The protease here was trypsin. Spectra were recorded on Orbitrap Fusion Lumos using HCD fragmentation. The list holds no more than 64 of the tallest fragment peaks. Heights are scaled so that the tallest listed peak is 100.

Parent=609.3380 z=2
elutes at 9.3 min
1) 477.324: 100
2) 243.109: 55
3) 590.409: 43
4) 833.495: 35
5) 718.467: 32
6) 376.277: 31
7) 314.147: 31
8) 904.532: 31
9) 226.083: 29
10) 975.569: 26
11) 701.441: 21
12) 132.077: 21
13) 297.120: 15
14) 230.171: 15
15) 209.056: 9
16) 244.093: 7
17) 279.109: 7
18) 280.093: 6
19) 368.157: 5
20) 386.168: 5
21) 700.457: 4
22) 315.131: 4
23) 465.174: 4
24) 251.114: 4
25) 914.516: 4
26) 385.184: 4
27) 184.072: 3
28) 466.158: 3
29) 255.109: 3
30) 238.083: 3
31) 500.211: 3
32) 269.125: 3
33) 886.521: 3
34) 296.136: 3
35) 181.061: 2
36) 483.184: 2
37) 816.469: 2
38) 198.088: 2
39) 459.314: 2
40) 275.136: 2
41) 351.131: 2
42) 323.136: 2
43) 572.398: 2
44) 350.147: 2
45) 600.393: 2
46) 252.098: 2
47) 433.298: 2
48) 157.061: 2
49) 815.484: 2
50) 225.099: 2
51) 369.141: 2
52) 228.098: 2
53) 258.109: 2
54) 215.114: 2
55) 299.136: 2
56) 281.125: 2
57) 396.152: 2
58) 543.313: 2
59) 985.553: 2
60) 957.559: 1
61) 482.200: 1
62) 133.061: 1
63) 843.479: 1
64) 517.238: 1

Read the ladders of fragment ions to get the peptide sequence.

For precursor m/z 609.3380 and charge 2+: neutral mass 1216.661 Da.

Reading from the C-terminal end, the y series starts at water plus a proton (19.018):
y1 376.277: +357.259 = K(+229.16)
y2 477.324: +101.047 = T
y3 590.409: +113.085 = L/I
y4 718.467: +128.058 = Q
y5 833.495: +115.028 = D
y6 904.532: +71.037 = A
y7 975.569: +71.037 = A
From the final y ion to the whole peptide (MH+): 242.10 = a gap (could be N + Q, in either order)

Reading from the N-terminal end, the b series starts at a proton (1.007):
b2 243.109: +242.102 = a gap (could be N + Q, in either order)
b3 314.147: +71.038 = A
b4 385.184: +71.037 = A
b5 500.211: +115.027 = D

Reading, N- to C-terminus: {242.102}AADQLTK[TMT6plex] (unresolved stretches are given as masses). Leu and Ile weigh the same, so both are written L.

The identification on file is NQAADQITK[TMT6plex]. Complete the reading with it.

242.102 = NQ (calculated 242.102)
The peptide's calculated mass is 1216.661 Da.

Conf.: confident
Peaks accounted for: 215.114 a(2), 225.099 b(2)-H2O, 226.083 b(2)-NH3, 230.171 cleaved tag, 243.109 b(2), 244.093 int(DQ), 258.109 int(AAD), 296.136 b(3)-H2O, 297.120 b(3)-NH3, 314.147 b(3), 315.131 int(ADQ), 368.157 b(4)-NH3, 376.277 y(1), 385.184 b(4), 386.168 int(QAAD), 459.314 y(2)-H2O, 477.324 y(2), 482.200 b(5)-H2O, 483.184 b(5)-NH3, 500.211 b(5), 543.313 y(8)-H2O^2, 572.398 y(3)-H2O, 590.409 y(3), 700.457 y(4)-H2O, 701.441 y(4)-NH3, 718.467 y(4), 815.484 y(5)-H2O, 816.469 y(5)-NH3, 833.495 y(5), 886.521 y(6)-H2O, 904.532 y(6), 957.559 y(7)-H2O, 975.569 y(7)